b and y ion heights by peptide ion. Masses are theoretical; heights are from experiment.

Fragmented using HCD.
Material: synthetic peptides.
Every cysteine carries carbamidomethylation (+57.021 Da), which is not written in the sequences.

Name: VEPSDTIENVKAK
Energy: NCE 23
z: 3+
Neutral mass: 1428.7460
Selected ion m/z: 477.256
Peak m/z	Intensity	annotation
218.150	10	y2
229.118	260	b2
509.282	10	y9 2+
552.798	30	y10 2+
559.356	10	y5
601.325	999	y11 2+
665.846	20	y12 2+
688.399	20	y6
END

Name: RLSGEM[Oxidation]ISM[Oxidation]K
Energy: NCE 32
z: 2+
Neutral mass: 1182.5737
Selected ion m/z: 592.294
Peak m/z	Intensity	annotation
147.113	999	y1
294.148	767	y2
345.666	405	b6 2+
381.180	825	y3
402.208	174	b7 2+
414.246	159	b4
445.724	319	b8 2+
543.289	478	b5
690.324	956	b6
803.408	927	b7
890.440	782	b8
1037.475	362	b9
END

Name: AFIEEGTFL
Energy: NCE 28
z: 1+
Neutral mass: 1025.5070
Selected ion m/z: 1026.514
Peak m/z	Intensity	annotation
219.113	959	b2
279.170	486	y2
332.197	894	b3
380.218	66	y3
437.239	79	y4
461.239	999	b4
566.282	434	y5
590.282	710	b5
647.304	408	b6
695.325	302	y6
748.351	880	b7
808.409	158	y7
895.420	302	b8
END

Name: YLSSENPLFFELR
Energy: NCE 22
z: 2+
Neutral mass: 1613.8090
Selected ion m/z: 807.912
Peak m/z	Intensity	annotation
175.119	90	y1
277.155	589	b2
288.203	110	y2
364.187	160	b3
417.246	180	y3
451.219	30	b4
461.263	30	y7 2+
564.314	649	y4
580.261	150	b5
669.838	340	y11 2+
694.304	270	b6
711.382	280	y5
726.380	80	y12 2+
824.466	70	y6
904.441	70	b8
921.519	999	y7
1035.562	549	y8
1051.510	100	b9
1164.605	150	y9
1251.637	180	y10
1338.669	719	y11
END